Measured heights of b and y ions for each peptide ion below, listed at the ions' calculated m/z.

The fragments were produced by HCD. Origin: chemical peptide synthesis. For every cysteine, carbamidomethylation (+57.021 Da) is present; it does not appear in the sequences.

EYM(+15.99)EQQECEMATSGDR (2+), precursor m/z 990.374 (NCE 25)
[175.119,8%] y1
[290.146,6%] y2
[347.167,35%] y3
[434.199,79%] y4
[440.149,17%] b3
[535.247,100%] y5
[569.191,10%] b4
[606.284,75%] y6
[697.250,10%] b5
[737.325,54%] y7
[825.308,28%] b6
[844.321,52%] y14++
[866.367,31%] y8
[925.853,9%] y15++
[954.351,11%] b7
[1026.398,75%] y9
[1155.441,70%] y10
[1283.499,62%] y11
[1411.558,25%] y12
[1445.502,9%] b11
[1540.600,22%] y13

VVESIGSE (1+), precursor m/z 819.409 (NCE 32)
[148.060,16%] y1
[199.144,100%] b2
[235.092,27%] y2
[292.114,25%] y3
[328.187,37%] b3
[405.198,22%] y4
[415.219,57%] b4
[492.230,9%] y5
[528.303,7%] b5

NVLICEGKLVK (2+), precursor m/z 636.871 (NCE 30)
[147.113,19%] y1
[214.119,93%] b2
[246.181,6%] y2
[327.203,64%] b3
[359.265,7%] y3
[417.231,8%] y7++
[440.287,7%] b4
[457.742,1%] b8++
[473.773,12%] y8++
[487.360,3%] y4
[530.315,45%] y9++
[544.382,15%] y5
[579.849,7%] y10++
[673.424,15%] y6
[833.455,92%] y7
[914.476,6%] b8
[946.539,87%] y8
[1027.560,11%] b9
[1059.623,100%] y9
[1126.629,6%] b10

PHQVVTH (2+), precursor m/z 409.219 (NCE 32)
[156.077,100%] y1
[228.134,9%] y4++
[235.119,84%] b2
[257.124,48%] y2
[356.193,10%] y3
[360.693,47%] y6++
[363.178,18%] b3
[455.261,7%] y4
[462.246,13%] b4
[583.320,11%] y5

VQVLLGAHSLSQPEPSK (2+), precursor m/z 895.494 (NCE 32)
[147.113,9%] y1
[228.134,94%] b2
[234.145,12%] y2
[327.203,74%] b3
[331.198,100%] y3
[440.287,25%] b4
[460.240,3%] y4
[553.371,5%] b5
[555.283,4%] y10++
[557.293,44%] y5
[590.801,1%] y11++
[610.392,3%] b6
[619.312,4%] y12++
[675.854,9%] y13++
[685.352,3%] y6
[732.396,14%] y14++
[772.384,12%] y7
[781.930,12%] y15++
[818.488,8%] b8
[845.960,3%] y16++
[885.468,7%] y8
[905.520,7%] b9
[972.500,20%] y9
[1018.604,6%] b10
[1105.636,5%] b11
[1109.559,26%] y10
[1180.596,10%] y11
[1233.695,15%] b12
[1237.617,46%] y12
[1330.748,1%] b13
[1350.701,21%] y13
[1459.790,13%] b14
[1463.785,11%] y14
[1562.854,7%] y15

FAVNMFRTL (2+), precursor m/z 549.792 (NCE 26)
[132.102,8%] y1
[219.113,71%] b2
[233.150,4%] y2
[318.181,14%] b3
[389.251,11%] y3
[432.224,8%] b4
[440.739,12%] y7++
[536.319,41%] y4
[563.265,5%] b5
[667.360,29%] y5
[781.403,100%] y6
[866.434,8%] b7
[880.471,74%] y7
[951.508,19%] y8
[967.482,3%] b8

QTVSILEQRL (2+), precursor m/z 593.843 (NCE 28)
[132.102,9%] y1
[230.114,17%] b2
[288.203,5%] y2
[329.182,3%] b3
[416.262,21%] y3
[528.296,10%] b9++
[545.304,41%] y4
[658.388,100%] y5
[771.472,24%] y6
[858.504,82%] y7
[957.573,54%] y8
[1058.620,6%] y9

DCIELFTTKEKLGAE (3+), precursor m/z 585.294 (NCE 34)
[148.060,100%] y1
[219.098,12%] y2
[276.065,92%] b2
[276.119,6%] y3
[387.721,4%] y7++
[389.149,5%] b3
[389.203,6%] y4
[438.245,7%] y8++
[488.769,25%] y9++
[517.298,12%] y5
[518.192,3%] b4
[562.303,45%] y10++
[618.845,45%] y11++
[646.341,23%] y6
[683.367,65%] y12++
[739.909,40%] y13++
[774.436,21%] y7
[875.483,23%] y8
[976.531,31%] y9
[1123.599,13%] y10

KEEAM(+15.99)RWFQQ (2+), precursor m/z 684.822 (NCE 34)
[147.076,100%] y1
[258.145,34%] b2
[275.135,34%] y2
[387.187,21%] b3
[422.203,14%] y3
[458.225,10%] b4
[474.224,7%] b7++
[547.758,28%] b8++
[608.283,10%] y4
[611.787,48%] b9++
[761.361,17%] b6
[764.384,34%] y5
[911.419,14%] y6
[947.440,17%] b7
[982.456,28%] y7
[1094.509,38%] b8
[1111.499,52%] y8
[1222.567,14%] b9
[1240.542,41%] y9

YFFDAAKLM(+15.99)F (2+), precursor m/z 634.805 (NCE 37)
[166.086,17%] y1
[311.139,100%] b2
[313.122,54%] y2
[422.205,4%] b7++
[426.206,29%] y3
[458.207,2%] b3
[554.301,57%] y4
[573.234,3%] b4
[625.338,31%] y5
[696.375,31%] y6
[811.402,32%] y7
[843.404,1%] b7
[956.488,2%] b8
[958.470,21%] y8
[1105.539,2%] y9

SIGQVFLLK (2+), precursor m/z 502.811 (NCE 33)
[147.113,8%] y1
[201.123,20%] b2
[258.145,3%] b3
[260.197,11%] y2
[373.281,12%] y3
[374.242,2%] y6++
[520.349,17%] y4
[619.418,15%] y5
[747.476,4%] y6
[804.498,100%] y7

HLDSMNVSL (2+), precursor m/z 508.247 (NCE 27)
[110.071,4%] imm(H)
[132.102,37%] y1
[219.134,75%] y2
[251.150,7%] b2
[292.628,2%] b5++
[318.202,2%] y3
[349.650,13%] b6++
[366.177,3%] b3
[399.184,9%] b7++
[442.700,10%] b8++
[453.209,6%] b4
[584.250,15%] b5
[698.293,100%] b6
[797.361,69%] b7
[884.393,13%] b8

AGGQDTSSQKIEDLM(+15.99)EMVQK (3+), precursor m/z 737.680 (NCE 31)
[129.066,86%] b2
[147.113,86%] y1
[186.087,95%] b3
[275.171,68%] y2
[314.146,36%] b4
[374.240,41%] y3
[429.173,27%] b5
[447.725,9%] y7++
[505.280,50%] y4
[530.221,9%] b6
[634.323,45%] y5
[690.349,36%] y11++
[781.358,59%] y6
[797.894,27%] y13++
[841.410,68%] y14++
[891.934,64%] y15++
[894.442,36%] y7
[949.448,100%] y16++
[1009.469,45%] y8
[1070.498,14%] y19++
[1138.512,55%] y9
[1251.596,41%] y10
[1379.691,9%] y11